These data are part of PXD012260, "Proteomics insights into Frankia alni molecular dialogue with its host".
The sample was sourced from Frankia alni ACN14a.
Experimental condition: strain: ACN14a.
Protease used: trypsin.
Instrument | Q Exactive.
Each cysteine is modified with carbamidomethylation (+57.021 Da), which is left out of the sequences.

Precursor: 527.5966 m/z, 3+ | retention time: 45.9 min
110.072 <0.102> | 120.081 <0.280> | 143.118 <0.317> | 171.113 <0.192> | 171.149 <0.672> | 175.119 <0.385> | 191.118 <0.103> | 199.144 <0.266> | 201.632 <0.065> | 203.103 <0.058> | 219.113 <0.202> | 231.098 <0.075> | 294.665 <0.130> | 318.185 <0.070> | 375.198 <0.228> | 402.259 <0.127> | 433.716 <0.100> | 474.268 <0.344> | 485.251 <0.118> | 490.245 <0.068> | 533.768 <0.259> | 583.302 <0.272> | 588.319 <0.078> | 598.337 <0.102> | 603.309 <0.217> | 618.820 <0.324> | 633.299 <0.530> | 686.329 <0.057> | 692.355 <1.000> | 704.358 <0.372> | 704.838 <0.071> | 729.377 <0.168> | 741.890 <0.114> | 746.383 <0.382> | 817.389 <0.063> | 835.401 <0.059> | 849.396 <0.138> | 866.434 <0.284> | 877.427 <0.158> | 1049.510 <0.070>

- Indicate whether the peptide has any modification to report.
  Negative.

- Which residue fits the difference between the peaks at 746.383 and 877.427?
  A gap of 131.044 fits methionine (M), residue mass 131.040.

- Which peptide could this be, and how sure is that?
  1. VRDFDLMTEVAER	very strong, 99%

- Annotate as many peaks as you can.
  175.119 = y1+, 375.198 = y3+, 474.268 = y4+, 603.309 = y5+, 704.358 = y6+, 835.401 = y7+, 633.299 = b5+, 746.383 = b6+, 877.427 = b7+, 817.389 = y7-H2O+, 120.081 = immonium F